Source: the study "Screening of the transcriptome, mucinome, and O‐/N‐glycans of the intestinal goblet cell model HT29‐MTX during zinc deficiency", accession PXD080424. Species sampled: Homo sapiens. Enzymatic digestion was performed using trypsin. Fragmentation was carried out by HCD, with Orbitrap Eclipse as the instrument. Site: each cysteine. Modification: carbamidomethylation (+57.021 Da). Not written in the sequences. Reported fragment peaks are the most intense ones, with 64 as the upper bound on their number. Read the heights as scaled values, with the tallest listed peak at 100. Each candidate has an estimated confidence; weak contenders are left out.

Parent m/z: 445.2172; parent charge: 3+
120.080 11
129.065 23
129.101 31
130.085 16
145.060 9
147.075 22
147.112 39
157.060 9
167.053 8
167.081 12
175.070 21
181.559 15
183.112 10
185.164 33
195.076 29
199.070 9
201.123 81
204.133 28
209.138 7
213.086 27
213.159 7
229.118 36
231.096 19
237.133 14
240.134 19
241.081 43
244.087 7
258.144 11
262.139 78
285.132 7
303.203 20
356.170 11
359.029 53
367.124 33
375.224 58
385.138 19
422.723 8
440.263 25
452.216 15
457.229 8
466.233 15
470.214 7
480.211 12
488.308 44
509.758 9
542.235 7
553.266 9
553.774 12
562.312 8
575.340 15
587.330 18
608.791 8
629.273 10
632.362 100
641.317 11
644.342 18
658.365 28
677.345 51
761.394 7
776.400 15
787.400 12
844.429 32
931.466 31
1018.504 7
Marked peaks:
147.11,y1
204.13,y2
303.20,y3
440.26,y4
587.33,y5
658.37,y6
787.40,y7
844.43,y8
422.72,y8++
931.47,y9
466.23,y9++
1018.50,y10
509.76,y10++
553.27,y11++
229.12,b2
129.10,y1-H2O
130.09,y1-NH3
457.23,y9-H2O++
608.79,y12-H2O++
201.12,a2
356.17,internal-AFH
120.08,imm. F
Possible sequences:
* VESSSGEAFHVGK (0.99)
Mods: none
Chemical formula: C57H88N16O21
Error: -0.9 ppm
Explained intensity: 34%
Cleavages seen: 11 of 12
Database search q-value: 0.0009
Species: Bos taurus
Termini: one end was not made by the enzyme
Residues the ladder does not order: V1-E2